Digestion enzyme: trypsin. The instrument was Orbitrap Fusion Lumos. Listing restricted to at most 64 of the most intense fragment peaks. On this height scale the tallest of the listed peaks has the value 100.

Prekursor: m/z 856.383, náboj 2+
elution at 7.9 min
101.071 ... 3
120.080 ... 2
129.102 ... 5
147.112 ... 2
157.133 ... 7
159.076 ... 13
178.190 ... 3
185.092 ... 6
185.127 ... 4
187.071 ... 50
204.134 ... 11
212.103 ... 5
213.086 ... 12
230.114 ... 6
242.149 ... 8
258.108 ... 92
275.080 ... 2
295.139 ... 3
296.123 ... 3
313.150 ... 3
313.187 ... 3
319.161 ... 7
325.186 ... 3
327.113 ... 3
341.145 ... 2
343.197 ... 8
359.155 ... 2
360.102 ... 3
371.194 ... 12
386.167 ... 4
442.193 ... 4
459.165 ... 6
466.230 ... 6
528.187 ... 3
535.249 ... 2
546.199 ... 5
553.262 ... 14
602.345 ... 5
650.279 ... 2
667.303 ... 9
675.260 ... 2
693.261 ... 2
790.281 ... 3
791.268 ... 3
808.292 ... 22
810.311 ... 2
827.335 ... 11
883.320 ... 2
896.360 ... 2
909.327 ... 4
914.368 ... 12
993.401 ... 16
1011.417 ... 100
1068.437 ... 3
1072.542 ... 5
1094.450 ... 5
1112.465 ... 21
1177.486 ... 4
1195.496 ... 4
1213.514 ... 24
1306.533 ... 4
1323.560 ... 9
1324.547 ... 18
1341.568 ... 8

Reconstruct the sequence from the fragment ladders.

From precursor m/z 856.383 and charge 2+, the neutral mass comes to 1710.751 Da.

y fragments, read from the C-terminus, starting with one water and one proton (19.018):
y1 147.112: +128.094 = K
y2 204.134: +57.022 = G
y3 319.161: +115.027 = D
y4 466.230: +147.069 = F
y5 553.262: +87.032 = S
y6 667.303: +114.041 = N
y7 827.335: +160.032 = C(+57.02)
y8 914.368: +87.033 = S
y9 1011.417: +97.049 = P
y10 1112.465: +101.048 = T
y11 1213.514: +101.049 = T
y12 1341.568: +128.054 = Q
From the end of the y ladder to the whole peptide (MH+): 370.19 = a stretch that the mass alone does not identify

b series read N-terminus first; origin at a proton (1.007):
b? 187.071: +186.064 = possibly W, or A + D, or E + G
b? 258.108: +71.037 = A
b? 371.194: +113.086 = L/I

That gives [186.064 Da]ALQTTPSC[Carbamidomethyl]NSFDGK; these steps do not settle the rest. I and L are not distinguished.

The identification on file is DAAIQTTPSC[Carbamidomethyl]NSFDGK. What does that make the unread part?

DA accounts for the 186.064 gap (calc. 186.064).
The peptide's calculated mass is 1710.752 Da.

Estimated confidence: 0.99
Annotation: {"147.11": "y1", "204.13": "y2", "319.16": "y3", "466.23": "y4", "553.26": "y5", "667.30": "y6", "827.34": "y7", "914.37": "y8", "1011.42": "y9", "1112.47": "y10", "1213.51": "y11", "1341.57": "y12", "187.07": "b2", "258.11": "b3", "371.19": "b4", "129.10": "y1-18", "535.25": "y5-18", "650.28": "y6-17", "810.31": "y7-17", "896.36": "y8-18", "993.40": "y9-18", "1094.45": "y10-18", "1195.50": "y11-18", "1323.56": "y12-18", "1324.55": "y12-17", "159.08": "a2", "230.11": "a3", "343.20": "a4", "157.13": "internal-AI-28", "185.09": "internal-PS", "185.13": "internal-AI", "242.15": "internal-IQ", "275.08": "internal-C[Carbamidomethyl]N", "313.19": "internal-AIQ", "459.17": "internal-PSC[Carbamidomethyl]N", "546.20": "internal-PSC[Carbamidomethyl]NS", "693.26": "internal-PSC[Carbamidomethyl]NSF", "101.07": "Imm-Q", "120.08": "Imm-F"}